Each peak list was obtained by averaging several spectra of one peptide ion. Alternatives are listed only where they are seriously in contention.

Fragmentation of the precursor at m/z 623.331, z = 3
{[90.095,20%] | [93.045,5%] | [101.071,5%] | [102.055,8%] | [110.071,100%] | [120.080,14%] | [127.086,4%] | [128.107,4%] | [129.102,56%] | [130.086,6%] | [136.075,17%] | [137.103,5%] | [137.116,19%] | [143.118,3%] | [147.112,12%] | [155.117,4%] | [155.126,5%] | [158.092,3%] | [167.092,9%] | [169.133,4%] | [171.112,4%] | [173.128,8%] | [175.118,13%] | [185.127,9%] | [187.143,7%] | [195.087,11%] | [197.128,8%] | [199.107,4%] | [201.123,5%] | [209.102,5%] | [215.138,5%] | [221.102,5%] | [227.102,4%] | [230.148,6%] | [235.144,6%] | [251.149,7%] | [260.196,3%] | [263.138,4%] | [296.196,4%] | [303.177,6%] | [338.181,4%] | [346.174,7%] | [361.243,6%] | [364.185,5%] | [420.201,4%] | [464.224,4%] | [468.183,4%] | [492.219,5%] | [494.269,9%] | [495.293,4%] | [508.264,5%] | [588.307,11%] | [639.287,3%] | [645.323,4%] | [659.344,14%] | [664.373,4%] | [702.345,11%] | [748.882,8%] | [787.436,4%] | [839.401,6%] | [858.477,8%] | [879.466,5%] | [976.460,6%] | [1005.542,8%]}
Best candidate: VTK(+43.01)PEAGHFAKAGVEAGR
Confidence in the match: 0.75
Lower-ranked matches: (+43.01)-VTKPEAGHFAKAGVEAGR (prob. 0.25)
These differ only in where the modification sits.
Peak assignments for the leading candidate: 102.06: immonium E, 110.07: immonium H, 120.08: immonium F, 158.09: y1-NH3, 173.13: a2, 175.12: y1, 201.12: b2, 235.14: b4^2+, 303.18: y3, 492.22: int PEAGH, 494.27: y10-H2O^2+, 588.31: y6, 639.29: int PEAGHF, 659.34: y7, 748.88: y15^2+, 787.44: y8, 858.48: y9, 1005.54: y10

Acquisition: The sample derives from Escherichia coli. For these spectra the fragmentation method was HCD.